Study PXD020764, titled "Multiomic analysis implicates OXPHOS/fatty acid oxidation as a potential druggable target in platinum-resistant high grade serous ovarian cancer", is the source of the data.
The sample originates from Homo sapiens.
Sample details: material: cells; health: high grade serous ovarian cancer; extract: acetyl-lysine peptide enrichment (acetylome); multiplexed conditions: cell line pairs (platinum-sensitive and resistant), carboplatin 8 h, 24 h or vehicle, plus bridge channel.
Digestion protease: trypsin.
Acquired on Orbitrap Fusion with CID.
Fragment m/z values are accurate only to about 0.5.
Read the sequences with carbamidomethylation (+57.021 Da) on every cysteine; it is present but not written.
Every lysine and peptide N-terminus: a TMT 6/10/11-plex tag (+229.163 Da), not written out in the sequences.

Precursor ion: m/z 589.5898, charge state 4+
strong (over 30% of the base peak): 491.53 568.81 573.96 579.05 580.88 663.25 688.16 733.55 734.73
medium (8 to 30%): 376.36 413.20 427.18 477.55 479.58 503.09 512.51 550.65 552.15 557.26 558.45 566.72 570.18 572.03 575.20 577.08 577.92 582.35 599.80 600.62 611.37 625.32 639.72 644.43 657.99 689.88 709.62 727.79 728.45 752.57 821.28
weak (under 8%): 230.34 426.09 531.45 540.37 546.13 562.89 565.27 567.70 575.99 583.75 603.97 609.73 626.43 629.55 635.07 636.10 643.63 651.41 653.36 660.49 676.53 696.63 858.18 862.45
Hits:
1. ARGQPLEPKVYTMGPPR (99%)
Modifications: only the fixed ones | Molecular formula: C100[13C]8H177N27[15N]2O27S | Mass error: +0.1 ppm | Matched intensity: 28% | Neutral mass: 2354.330 Da
Peak annotations:
y10(2+) 688.16
b14(3+) 663.25
b7(2+) 491.53
y5 557.26
b10(3+) 512.51
b4-NH3 625.32
y11(2+) 752.57
b9(3+) 479.58
b9-H2O(2+) 709.62
b12(3+) 600.62
y9(2+) 639.72
y7 821.28
b4-NH3 iso1 626.43